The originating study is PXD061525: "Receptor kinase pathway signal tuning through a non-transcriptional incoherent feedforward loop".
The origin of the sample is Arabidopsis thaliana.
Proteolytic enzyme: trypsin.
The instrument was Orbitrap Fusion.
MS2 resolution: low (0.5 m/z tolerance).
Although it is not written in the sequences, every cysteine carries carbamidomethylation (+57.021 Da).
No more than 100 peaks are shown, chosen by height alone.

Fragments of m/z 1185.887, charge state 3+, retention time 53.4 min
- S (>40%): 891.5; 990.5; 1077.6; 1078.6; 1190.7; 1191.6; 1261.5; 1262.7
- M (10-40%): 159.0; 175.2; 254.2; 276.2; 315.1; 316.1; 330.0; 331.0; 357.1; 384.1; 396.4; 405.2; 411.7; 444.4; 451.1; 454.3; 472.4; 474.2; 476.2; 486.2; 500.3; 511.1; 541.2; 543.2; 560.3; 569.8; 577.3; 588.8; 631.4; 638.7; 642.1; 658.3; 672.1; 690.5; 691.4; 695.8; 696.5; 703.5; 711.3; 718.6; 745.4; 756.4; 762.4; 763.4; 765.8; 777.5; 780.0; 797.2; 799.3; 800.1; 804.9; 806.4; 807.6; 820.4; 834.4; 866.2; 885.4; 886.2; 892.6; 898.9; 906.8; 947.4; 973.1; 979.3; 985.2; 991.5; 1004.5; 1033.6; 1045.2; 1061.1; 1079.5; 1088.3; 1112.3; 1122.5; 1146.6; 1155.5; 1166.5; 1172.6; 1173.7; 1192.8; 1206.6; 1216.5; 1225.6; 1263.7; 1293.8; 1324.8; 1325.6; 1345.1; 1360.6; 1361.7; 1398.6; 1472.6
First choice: AAESLADPEEYSNLFEDWQVALSVEANTAETR
Estimated confidence: 99%
Modifications: none
Formula: C154H231N39O58
Calculated mass: 3554.6325 Da
Bonds covered: 15 of 31
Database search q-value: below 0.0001
Fragment annotation: y1 at 175.2 | y2 at 276.2 | y3 at 405.2 | y4 at 476.2 | y5 at 577.3 | y6 at 691.4 | y7 at 762.4 | y8 at 891.5 | y9 at 990.5 | y10 at 1077.6 | y11 at 1190.7 | y12 at 1261.5 | y12++ at 631.4 | y18++ at 1033.6 | b6 at 543.2 | b7 at 658.3 | y5-NH3 at 560.3 | y11-H2O at 1172.6 | b5-H2O at 454.3 | b13-NH3 at 1360.6 | immonium W at 159.0 | y7 isotope at 763.4 | y8 isotope at 892.6 | y9 isotope at 991.5 | y10 isotope at 1078.6 | y11-H2O isotope at 1173.7 | y11 isotope at 1191.6